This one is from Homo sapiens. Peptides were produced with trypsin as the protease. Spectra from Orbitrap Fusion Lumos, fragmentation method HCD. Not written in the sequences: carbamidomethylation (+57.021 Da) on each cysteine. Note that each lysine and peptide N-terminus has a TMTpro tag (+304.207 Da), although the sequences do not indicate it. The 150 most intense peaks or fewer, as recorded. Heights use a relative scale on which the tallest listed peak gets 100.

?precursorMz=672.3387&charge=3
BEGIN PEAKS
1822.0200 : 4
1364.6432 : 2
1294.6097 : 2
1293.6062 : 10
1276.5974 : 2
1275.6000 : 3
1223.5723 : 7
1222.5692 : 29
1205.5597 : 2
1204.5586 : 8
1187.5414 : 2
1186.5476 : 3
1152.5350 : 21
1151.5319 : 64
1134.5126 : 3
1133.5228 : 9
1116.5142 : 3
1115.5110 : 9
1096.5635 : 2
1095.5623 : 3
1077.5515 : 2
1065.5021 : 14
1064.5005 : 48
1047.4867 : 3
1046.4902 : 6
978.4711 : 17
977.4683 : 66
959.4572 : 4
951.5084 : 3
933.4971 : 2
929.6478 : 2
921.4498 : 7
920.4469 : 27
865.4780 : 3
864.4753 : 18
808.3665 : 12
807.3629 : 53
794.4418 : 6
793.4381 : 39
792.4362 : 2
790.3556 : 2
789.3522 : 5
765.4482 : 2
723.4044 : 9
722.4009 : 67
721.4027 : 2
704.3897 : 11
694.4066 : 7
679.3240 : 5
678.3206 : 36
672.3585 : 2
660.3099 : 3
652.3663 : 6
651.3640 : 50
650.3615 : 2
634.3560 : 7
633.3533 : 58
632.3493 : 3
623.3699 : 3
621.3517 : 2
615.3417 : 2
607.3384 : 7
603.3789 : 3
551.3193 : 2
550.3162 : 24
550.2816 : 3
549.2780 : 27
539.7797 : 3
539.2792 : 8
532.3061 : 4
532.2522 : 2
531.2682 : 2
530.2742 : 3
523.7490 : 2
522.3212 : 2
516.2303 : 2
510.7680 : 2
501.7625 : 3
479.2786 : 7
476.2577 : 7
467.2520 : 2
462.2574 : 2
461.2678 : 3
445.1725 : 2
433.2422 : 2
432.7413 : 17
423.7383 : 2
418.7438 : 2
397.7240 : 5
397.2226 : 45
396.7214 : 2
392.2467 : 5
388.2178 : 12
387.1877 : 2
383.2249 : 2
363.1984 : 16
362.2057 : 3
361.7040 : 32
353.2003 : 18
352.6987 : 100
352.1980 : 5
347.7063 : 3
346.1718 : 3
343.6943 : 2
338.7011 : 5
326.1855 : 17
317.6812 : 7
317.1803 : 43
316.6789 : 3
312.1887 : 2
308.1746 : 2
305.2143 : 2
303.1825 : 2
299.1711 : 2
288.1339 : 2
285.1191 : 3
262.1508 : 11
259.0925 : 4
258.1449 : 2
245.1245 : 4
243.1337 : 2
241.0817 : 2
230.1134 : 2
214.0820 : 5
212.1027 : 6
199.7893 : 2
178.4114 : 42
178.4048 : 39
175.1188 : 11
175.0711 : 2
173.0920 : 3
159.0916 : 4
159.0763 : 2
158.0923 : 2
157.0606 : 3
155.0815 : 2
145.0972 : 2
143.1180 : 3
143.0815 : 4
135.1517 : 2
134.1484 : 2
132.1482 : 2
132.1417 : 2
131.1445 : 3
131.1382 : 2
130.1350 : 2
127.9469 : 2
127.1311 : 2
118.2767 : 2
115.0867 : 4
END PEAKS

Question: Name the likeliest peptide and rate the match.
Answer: SSATAAASSGLEEWTSR (prob. 0.99)

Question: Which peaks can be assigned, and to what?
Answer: y1 (175.1188), y2 (262.1508), y3 (363.1984), y4 (549.2780), y5 (678.3206), y6 (807.3629), y7 (920.4469), y8 (977.4683), y9 (1064.5005), y10 (1151.5319), y11 (1222.5692), y12 (1293.6062), y13 (1364.6432), b1 (392.2467), b2 (479.2786), b3 (550.3162), b4 (651.3640), b5 (722.4009), b6 (793.4381), b7 (864.4753), b8 (951.5084), b10 (1095.5623), y1-NH3 (158.0923), y2-NH3 (245.1245), y3-NH3 (346.1718), y4-H2O (531.2682), y4-NH3 (532.2522), y5-H2O (660.3099), y6-H2O (789.3522), y8-H2O (959.4572), y9-H2O (1046.4902), y9-H2O++ (523.7490), y10-H2O (1133.5228), y11-H2O (1204.5586), y12-H2O (1275.6000), b2-H2O (461.2678), b3-H2O (532.3061), b4-H2O (633.3533), b5-H2O (704.3897), b8-H2O (933.4971), b10-H2O (1077.5515), a3 (522.3212), a4 (623.3699), a5 (694.4066), internal-AA-CO (115.0867), internal-AA (143.0815), internal-AT-CO (145.0972), internal-AT-H2O (155.0815), internal-SS-H2O (157.0606), internal-SA (159.0763), internal-AT (173.0920), internal-SS (175.0711), internal-AAS-H2O (212.1027), internal-AAS (230.1134), internal-EE-H2O (241.0817), internal-LE (243.1337), internal-SGL (258.1449), internal-EE (259.0925), internal-WT (288.1339), internal-SGLE (387.1877), internal-EEW (445.1725), imm(W) (159.0916), cleaved tag (305.2143), reporter (127.1311), reporter (130.1350), reporter (131.1382), reporter (131.1445), reporter (132.1417), reporter (132.1482), reporter (134.1484), reporter (135.1517), y4 iso1 (550.2816), b3 iso1 (551.3193), b4-H2O iso1 (634.3560), b4 iso1 (652.3663), y5 iso1 (679.3240), b5 iso1 (723.4044), y6-H2O iso1 (790.3556), b6 iso1 (794.4418), y6 iso1 (808.3665), b7 iso1 (865.4780), y7 iso1 (921.4498), y8 iso1 (978.4711), y9-H2O iso1 (1047.4867), y9 iso1 (1065.5021), b10 iso1 (1096.5635), y10 iso1 (1152.5350), y11-H2O iso1 (1205.5597), y11 iso1 (1223.5723), y12-H2O iso1 (1276.5974), y12 iso1 (1294.6097)

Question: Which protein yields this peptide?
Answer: OTU domain-containing protein 5 (OTUD5, Q96G74), residues 435 to 451.

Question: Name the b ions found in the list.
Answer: b1, b2, b3, b4, b5, b6, b7, b8 and b10.